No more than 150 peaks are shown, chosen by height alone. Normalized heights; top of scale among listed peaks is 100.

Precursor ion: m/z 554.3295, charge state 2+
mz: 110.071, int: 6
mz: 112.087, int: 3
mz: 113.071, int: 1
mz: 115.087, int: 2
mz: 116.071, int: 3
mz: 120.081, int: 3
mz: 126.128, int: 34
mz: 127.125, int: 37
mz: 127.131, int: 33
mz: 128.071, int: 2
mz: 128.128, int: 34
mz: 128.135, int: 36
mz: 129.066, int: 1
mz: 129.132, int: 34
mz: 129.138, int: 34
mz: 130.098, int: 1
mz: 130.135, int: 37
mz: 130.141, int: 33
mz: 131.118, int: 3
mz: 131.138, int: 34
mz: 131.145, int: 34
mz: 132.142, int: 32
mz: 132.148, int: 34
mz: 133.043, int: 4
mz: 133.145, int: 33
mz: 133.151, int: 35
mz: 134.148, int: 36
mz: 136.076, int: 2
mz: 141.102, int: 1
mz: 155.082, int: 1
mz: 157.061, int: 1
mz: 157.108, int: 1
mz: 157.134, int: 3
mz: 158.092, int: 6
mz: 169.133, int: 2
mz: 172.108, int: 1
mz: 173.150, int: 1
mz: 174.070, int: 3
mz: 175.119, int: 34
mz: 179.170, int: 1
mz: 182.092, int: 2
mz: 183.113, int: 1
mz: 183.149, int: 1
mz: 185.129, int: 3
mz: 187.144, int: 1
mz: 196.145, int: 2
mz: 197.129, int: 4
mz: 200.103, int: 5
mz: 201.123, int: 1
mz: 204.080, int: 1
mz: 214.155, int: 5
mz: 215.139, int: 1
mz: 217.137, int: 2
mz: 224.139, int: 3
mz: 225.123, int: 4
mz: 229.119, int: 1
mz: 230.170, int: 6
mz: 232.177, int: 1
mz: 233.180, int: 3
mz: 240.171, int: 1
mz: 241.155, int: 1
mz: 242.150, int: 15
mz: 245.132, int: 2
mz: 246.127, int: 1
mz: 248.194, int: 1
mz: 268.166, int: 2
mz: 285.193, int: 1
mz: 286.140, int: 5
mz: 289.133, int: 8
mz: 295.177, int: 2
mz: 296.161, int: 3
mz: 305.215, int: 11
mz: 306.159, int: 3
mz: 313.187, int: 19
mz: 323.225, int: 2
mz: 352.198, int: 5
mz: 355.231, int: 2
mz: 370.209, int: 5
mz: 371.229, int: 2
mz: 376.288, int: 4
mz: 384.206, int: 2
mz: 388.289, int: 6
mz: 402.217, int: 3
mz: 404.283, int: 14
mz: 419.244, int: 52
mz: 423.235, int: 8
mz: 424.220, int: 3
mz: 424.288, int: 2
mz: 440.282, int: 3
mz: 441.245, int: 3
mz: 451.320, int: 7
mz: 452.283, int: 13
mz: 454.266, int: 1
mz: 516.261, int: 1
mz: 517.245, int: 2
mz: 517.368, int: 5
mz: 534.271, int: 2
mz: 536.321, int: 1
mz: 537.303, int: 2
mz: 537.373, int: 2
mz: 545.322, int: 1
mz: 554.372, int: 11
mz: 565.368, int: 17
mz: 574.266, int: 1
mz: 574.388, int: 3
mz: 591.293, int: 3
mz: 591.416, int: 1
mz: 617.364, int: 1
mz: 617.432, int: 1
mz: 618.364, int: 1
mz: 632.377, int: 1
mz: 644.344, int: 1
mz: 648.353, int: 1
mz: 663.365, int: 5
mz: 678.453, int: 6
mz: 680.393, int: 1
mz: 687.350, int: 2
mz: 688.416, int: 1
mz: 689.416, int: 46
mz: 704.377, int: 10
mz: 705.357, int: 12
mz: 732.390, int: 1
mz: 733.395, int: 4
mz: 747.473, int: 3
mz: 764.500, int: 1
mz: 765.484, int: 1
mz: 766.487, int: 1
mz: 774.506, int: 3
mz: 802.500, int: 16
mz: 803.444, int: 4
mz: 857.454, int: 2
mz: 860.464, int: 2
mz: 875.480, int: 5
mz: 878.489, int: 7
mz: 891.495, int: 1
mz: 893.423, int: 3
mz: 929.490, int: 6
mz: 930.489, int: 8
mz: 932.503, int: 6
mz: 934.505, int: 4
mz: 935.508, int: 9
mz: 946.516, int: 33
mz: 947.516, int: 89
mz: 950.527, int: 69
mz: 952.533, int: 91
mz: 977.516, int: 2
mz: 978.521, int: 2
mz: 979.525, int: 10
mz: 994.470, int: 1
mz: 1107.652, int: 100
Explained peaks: 1107.652 parent | 419.244 y3 | 689.416 b4 | 127.125 tag reporter | 130.135 tag reporter | 134.148 tag reporter | 128.135 tag reporter | 133.151 tag reporter | 126.128 tag reporter | 129.132 tag reporter | 131.145 tag reporter | 132.148 tag reporter | 175.119 y1 | 128.128 tag reporter | 131.138 tag reporter | 129.138 tag reporter | 130.141 tag reporter | 133.145 tag reporter | 127.131 tag reporter | 132.142 tag reporter | 802.500 b5 | 404.283 b1 | 305.215 whole tag | 704.377 y6 | 289.133 y2-NH3 | 158.092 y1-NH3 | 286.140 int LGD | 517.368 b2 | 376.288 a1 | 591.293 y5 | 306.159 y2 | 574.388 b3 | 774.506 a5 | 112.087 imm. R-NH3 | 402.217 y3-NH3 | 687.350 y6-NH3 | 517.245 y4-NH3 | 534.271 y4 | 545.322 parent-H2O++ | 157.108 y1-H2O | 574.266 y5-NH3 | 516.261 y4-H2O
Match: [TMTpro]-VLGDLMR
How sure: 99%
Close rivals: -
Chemical formula: C42[13C]7H87N11[15N]2O13S
Monoisotopic mass: 1106.6443 Da
Matched intensity: 59%
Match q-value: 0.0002
Measured neutral mass: 1106.644 Da
Residues the ladder does not order: none

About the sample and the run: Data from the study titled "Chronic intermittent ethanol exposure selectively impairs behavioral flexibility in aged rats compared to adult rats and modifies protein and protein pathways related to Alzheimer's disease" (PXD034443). Sampled organism(s): Rattus norvegicus. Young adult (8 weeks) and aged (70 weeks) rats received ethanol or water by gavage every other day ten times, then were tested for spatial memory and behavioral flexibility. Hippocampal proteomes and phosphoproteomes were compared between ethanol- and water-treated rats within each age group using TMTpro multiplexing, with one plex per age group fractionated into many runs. Sample details: material: hippocampus; time: young adult (8 weeks old at start); tmt mix: ethanol gavage and water gavage rats; fraction: 11. enzyme=trypsin. Instrument for these spectra: Q Exactive HF.